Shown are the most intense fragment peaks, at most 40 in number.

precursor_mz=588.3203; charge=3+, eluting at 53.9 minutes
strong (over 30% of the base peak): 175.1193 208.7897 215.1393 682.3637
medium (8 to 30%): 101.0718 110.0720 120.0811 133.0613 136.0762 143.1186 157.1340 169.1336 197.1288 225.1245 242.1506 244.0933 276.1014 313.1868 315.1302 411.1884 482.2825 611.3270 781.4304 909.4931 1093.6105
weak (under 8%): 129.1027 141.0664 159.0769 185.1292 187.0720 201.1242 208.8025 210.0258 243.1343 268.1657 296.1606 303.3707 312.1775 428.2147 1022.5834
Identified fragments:
- a2, 215.1393
- y6, 682.3637
- y1, 175.1193
- y8, 909.4931
- y7, 781.4304
- y5, 611.3270
- y4, 482.2825
- imm(Q), 101.0718
- int(DQ), 244.0933
- int(QL), 242.1506
- int(ADQ), 315.1302
- y10, 1093.6105
- int(QLA), 313.1868
- b2-H2O, 225.1245
- b4-H2O, 411.1884
- int(LA-CO), 157.1340
- imm(H), 110.0720
- b2, 243.1343
- y9, 1022.5834
- int(AD), 187.0720
- int(LA), 185.1292
- b3-H2O, 296.1606
- int(AD-CO), 159.0769
- y2, 312.1775
- int(LADQ), 428.2147
Suggested sequence: ELADQLALQVAEAVHR
Confidence: near certain, 99%
Could also be: -
Chemical formula: C76H127N23O25
Monoisotopic mass: 1761.9373 Da
Precursor mass error: +1.0 ppm
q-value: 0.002
Residues the ladder does not order: E1-L2, A3-L6, A13-V14

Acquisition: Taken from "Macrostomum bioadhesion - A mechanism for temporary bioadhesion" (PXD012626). The sample under study is from Macrostomum lignano. Sample conditions: strain: DV1; material: tail tissue; extract: deglycosylated. The enzyme used for digestion was trypsin. Spectra were acquired by HCD fragmentation; the instrument was Q Exactive.